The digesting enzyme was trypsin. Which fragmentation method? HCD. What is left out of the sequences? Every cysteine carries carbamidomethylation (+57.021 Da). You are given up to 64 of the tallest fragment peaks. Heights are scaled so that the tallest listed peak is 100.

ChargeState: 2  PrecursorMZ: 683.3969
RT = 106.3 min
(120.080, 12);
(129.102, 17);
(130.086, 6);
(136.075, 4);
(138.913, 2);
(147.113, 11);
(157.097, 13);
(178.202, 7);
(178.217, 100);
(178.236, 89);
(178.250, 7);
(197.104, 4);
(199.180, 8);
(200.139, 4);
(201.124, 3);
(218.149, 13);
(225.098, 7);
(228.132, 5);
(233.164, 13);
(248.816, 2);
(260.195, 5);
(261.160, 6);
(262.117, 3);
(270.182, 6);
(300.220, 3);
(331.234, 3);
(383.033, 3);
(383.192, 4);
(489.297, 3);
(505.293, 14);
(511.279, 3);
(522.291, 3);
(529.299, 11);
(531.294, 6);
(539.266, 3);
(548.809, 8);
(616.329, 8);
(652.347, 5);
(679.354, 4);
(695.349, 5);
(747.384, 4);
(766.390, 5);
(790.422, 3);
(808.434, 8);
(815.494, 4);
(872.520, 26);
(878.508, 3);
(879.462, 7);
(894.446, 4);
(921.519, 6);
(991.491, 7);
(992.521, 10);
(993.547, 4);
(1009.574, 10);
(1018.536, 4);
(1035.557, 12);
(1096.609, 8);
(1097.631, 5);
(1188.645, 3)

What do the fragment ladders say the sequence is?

The uncharged mass of the precursor at m/z 683.3969 (2+) is 1364.779 Da.

Take water plus a proton (19.018) as the start and read the y series from the C-terminus:
y1 147.113: +128.095 = K
y2 218.149: +71.036 = A
y3 331.234: +113.085 = L/I
y(n) 815.494: +484.260 = an unread stretch
y(n) 872.520: +57.026 = G
y(n) 1009.574: +137.054 = H
y(n) 1096.609: +87.035 = S
What remains between the final y ion and the whole peptide (MH+)? 269.18 = a gap, perhaps L/I + R

With a proton (1.007) as the starting point, the b ladder from the N-terminus reads:
b(n) 157.097: +156.090 = a gap, perhaps R, or G + V
b(n) 270.182: +113.085 = L/I
b(n) 695.349: +425.167 = an unread stretch
b(n) 808.434: +113.085 = L/I
b(n) 921.519: +113.085 = L/I
b(n) 1035.557: +114.038 = N
The gap from the last b ion to the whole peptide (MH+, less water) is 312.22, which corresponds to perhaps R + R

b 695.349 plus y 815.494 differs from the neutral mass plus two protons by 144.05 = a gap, perhaps G + S

Combined: (156.090 Da)LSHG(144.05 Da)LLNLAK. These steps give only the mass of each gap. Each L may be isoleucine.

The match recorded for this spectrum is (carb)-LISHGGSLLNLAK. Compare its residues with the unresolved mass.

- (carb)-L: calculated 156.090, observed 156.090
- GS: calculated 144.053, observed 144.05
Its calculated mass is 1364.778 Da, and the precursor gives 1364.779.

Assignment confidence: probable
Marked peaks: 129.102 [a1] | 130.086 [y1-NH3] | 147.113 [y1] | 157.097 [b1] | 200.139 [y2-H2O] | 201.124 [y2-NH3] | 218.149 [y2] | 270.182 [b2] | 331.234 [y3] | 505.293 [y10++] | 548.809 [y11++] | 695.349 [b7] | 790.422 [b8-H2O] | 808.434 [b8] | 815.494 [y8] | 872.520 [y9] | 921.519 [b9] | 1009.574 [y10] | 1018.536 [b10-NH3] | 1035.557 [b10] | 1096.609 [y11]